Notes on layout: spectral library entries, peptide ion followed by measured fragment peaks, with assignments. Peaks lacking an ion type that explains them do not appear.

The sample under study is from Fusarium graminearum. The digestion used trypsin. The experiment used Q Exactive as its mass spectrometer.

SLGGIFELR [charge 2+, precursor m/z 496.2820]
(86.097 33) L/I immonium
(120.081 4) F immonium
(143.118 2) int. LG-28
(158.093 2) y1-17
(171.113 1) int. LG
(173.129 100) a2
(175.120 9) y1
(201.124 17) b2
(228.135 3) int. LGG
(258.146 2) b3
(271.177 3) y2-17
(277.118 3) int. FE
(288.204 13) y2
(315.167 3) b4
(375.203 1) int. GGIF
(417.247 3) y3
(547.289 2) y4-17
(564.316 14) y4
(677.396 3) y5
(734.423 7) y6
(774.421 2) y7-17
(791.443 58) y7
Certainty: high, 99%

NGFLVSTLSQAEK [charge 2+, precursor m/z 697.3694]
(120.081 71) F immonium
(129.102 4) y1-18
(130.087 2) y1-17
(144.077 7) a2
(147.113 5) y1
(172.072 33) b2
(177.102 2) int. GF-28
(185.165 3) int. LV-28
(205.098 3) int. GF
(213.161 2) int. LV
(216.098 3) int. SQ
(233.165 5) int. FL-28
(258.145 3) y2-18
(261.160 4) int. FL
(276.156 3) y2
(284.161 2) int. STL-18
(287.135 2) int. SQA
(291.146 7) a3
(301.130 6) b3-18
(302.114 10) b3-17
(302.171 2) int. STL
(318.182 4) int. GFL
(319.141 100) b3
(347.193 10) y3
(414.212 3) b4-18
(415.199 6) b4-17
(416.176 2) int. SQAE
(432.225 12) b4
(457.241 3) y4-18
(458.227 4) y4-17
(475.253 6) y4
(503.298 2) a5
(514.265 2) b5-17
(531.295 2) b5
(562.285 19) y5
(675.368 9) y6
(776.416 13) y7
(845.438 4) y8-18
(863.449 58) y8
(944.505 3) y9-18
(962.517 39) y9
(1075.602 29) y10
(1222.664 3) y11
Certainty: high, 99%